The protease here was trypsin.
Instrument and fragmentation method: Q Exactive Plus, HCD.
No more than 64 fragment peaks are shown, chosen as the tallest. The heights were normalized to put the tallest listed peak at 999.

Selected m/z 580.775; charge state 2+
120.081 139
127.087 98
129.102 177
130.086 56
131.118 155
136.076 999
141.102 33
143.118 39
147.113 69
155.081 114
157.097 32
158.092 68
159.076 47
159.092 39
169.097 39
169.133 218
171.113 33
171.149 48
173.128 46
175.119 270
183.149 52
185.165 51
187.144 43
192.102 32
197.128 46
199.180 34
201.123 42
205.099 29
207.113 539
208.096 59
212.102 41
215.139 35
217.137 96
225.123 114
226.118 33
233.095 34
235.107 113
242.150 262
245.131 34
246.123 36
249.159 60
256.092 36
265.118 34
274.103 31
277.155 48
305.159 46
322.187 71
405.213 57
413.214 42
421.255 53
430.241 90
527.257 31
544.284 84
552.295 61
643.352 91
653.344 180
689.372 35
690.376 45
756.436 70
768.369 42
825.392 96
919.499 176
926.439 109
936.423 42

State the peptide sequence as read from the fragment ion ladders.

The neutral mass is 1159.535 Da for the 2+ precursor at m/z 580.775.

y series read C-terminus first; origin at water plus a proton (19.018):
y1 175.119: +156.101 = R
y2 322.187: +147.068 = F
y3 421.255: +99.068 = V
y4 552.295: +131.040 = M
y5 653.344: +101.049 = T
y6 768.369: +115.025 = D
y7 825.392: +57.023 = G
y8 926.439: +101.047 = T
Going from the last y ion to the whole peptide (MH+): 234.10 = a gap that may be A + Y, or F + S, or H + P (this step gives no order)

Result: [234.10 Da]TGDTMVFR, incomplete where a mass is shown.

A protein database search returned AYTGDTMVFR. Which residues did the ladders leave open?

234.10: AY, 234.100 by calculation
Whole peptide: calculated 1159.533 Da, measured 1159.535.

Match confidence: near certain, 99%
Ion assignments:
- imm. F, 120.081
- imm. Y, 136.076
- y1-NH3, 158.092
- TG internal, 159.076
- y1, 175.119
- TM-CO internal, 205.099
- a2, 207.113
- TM internal, 233.095
- b2, 235.107
- TGD-H2O internal, 256.092
- YT internal, 265.118
- TGD internal, 274.103
- y2-NH3, 305.159
- y2, 322.187
- y3, 421.255
- y4, 552.295
- y5, 653.344
- y6, 768.369
- y7, 825.392
- y8, 926.439